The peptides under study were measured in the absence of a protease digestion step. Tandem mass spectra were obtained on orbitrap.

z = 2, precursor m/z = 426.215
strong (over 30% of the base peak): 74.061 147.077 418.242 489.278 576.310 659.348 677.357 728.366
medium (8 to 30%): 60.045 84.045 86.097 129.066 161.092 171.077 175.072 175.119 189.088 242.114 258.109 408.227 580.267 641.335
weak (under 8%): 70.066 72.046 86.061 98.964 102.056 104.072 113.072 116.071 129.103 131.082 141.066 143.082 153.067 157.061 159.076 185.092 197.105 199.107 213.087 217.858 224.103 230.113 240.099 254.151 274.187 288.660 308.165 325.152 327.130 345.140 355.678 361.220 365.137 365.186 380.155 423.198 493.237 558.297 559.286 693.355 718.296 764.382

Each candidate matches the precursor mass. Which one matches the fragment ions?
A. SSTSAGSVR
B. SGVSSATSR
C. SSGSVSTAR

Option A.

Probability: 99%
Fragment annotation: 60.045 a1; 74.061 imm T; 129.066 int. AG; 131.082 int. SA-CO; 141.066 int. SA-H2O; 147.077 a2; 157.061 b2-H2O; 159.076 int. SA; 161.092 int. ST-CO; 171.077 int. ST-H2O; 175.072 b2; 175.119 y1; 189.088 int. ST; 258.109 b3-H2O; 274.187 y2; 288.660 y6++; 345.140 b4-H2O; 361.220 y3; 418.242 y4; 489.278 y5; 558.297 y6-H2O; 559.286 y6-NH3; 576.310 y6; 659.348 y7-H2O; 677.357 y7; 764.382 y8